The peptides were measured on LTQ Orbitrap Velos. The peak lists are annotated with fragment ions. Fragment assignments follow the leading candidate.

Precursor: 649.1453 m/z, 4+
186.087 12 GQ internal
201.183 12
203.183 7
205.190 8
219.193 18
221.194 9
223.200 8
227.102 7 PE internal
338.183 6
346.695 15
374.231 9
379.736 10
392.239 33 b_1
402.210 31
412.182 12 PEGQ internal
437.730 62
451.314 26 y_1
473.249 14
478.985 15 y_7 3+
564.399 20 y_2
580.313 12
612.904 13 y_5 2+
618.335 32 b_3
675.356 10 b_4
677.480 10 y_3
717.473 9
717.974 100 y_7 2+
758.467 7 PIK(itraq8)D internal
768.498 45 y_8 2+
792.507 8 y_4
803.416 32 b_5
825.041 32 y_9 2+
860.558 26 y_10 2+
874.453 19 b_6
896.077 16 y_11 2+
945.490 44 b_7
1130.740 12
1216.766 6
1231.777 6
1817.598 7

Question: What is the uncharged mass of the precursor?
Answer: 2592.552 Da, where the mass equals 4 times (m/z − 1.00728).

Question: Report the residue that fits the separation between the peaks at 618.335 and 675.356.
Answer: For a gap of 57.021, the match is glycine (G), with residue mass 57.021.

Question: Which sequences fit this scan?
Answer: (itraq8)-SPEGQAALTPIK(itraq8)DLIK(itraq8)
Match confidence: firm

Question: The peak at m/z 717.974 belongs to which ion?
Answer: m/z: 717.974 | Ion: y_7 2+ | Description: the last 7 residues (PIKDLIK), charge 2+

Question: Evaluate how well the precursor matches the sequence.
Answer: Error in ppm: -3.8 (calculated m/z 649.1477).

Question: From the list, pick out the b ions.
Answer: b1, b3, b4, b5, b6 and b7.

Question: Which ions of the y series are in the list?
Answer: y1, y2, y3, y4, y5, y7, y8, y9, y10 and y11.